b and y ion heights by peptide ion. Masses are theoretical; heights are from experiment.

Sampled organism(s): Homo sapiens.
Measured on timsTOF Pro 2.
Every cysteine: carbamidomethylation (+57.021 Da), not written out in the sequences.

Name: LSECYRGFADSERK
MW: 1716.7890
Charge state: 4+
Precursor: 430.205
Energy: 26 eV
MZ  relative abundance  annotation
330.166  79  b3
519.289  64  y4
634.315  7  y5
694.822  100  y11 2+
705.353  45  y6
759.344  77  y12 2+

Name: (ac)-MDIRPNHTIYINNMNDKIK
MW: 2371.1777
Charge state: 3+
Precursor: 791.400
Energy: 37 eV
MZ  relative abundance  annotation
388.292  49  y3
402.169  64  b3
453.716  100  b7 2+
503.319  30  y4
504.240  81  b8 2+
558.270  72  b4
560.782  73  b9 2+
617.362  43  y5
626.821  95  y10 2+
642.314  98  b10 2+
683.363  51  y11 2+
698.856  38  b11 2+
733.887  30  y12 2+
748.402  28  y6
755.877  23  b12 2+
769.366  67  b6
802.417  36  y13 2+
812.899  41  b13 2+
862.445  49  y7
878.419  6  b14 2+
906.425  49  b7
976.488  31  y8
992.954  48  b16 2+
1007.473  35  b8
1057.001  60  b17 2+
1089.572  48  y9
1100.071  73  y18 2+
1113.543  17  b18 2+
1120.557  32  b9
1252.635  44  y10
1283.620  24  b10
1365.719  66  y11

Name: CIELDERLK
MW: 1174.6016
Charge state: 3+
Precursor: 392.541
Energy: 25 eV
MZ  relative abundance  annotation
274.122  70  b2
416.298  49  y3
545.341  60  y4
660.367  100  y5
773.452  85  y6
902.494  66  y7

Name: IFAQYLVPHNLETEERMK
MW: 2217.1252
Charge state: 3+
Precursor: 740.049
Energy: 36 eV
MZ  relative abundance  annotation
261.160  62  b2
278.153  40  y2
332.197  53  b3
460.255  72  b4
575.282  64  y9 2+
623.319  46  b5
643.812  36  y10 2+
692.338  45  y11 2+
692.340  32  y5
713.380  6  b12 2+
741.872  100  y12 2+
793.387  35  y6
798.414  45  y13 2+
835.471  52  b7
879.946  61  y14 2+
922.430  39  y7
943.975  59  y15 2+
979.494  49  y16 2+
1053.028  75  y17 2+
1149.557  20  y9
1383.669  43  y11

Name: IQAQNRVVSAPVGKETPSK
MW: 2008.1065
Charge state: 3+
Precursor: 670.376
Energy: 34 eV
MZ  relative abundance  annotation
242.150  36  b2
313.187  39  b3
373.706  66  y7 2+
405.733  72  b7 2+
432.245  56  y4
455.267  72  b8 2+
471.766  78  y9 2+
498.783  78  b9 2+
507.285  57  y10 2+
534.301  53  b10 2+
550.801  67  y11 2+
561.288  98  y5
582.828  47  b11 2+
600.335  88  y12 2+
660.873  69  b13 2+
711.390  88  b6
746.404  83  y7
810.458  33  b7
839.965  100  b16 2+
845.473  56  y8
848.971  79  y16 2+
884.489  60  y17 2+
909.526  67  b8
932.008  77  b18 2+
942.525  46  y9
948.518  79  y18 2+
1013.563  30  y10
1067.596  26  b10
1100.595  65  y11
1263.717  35  b12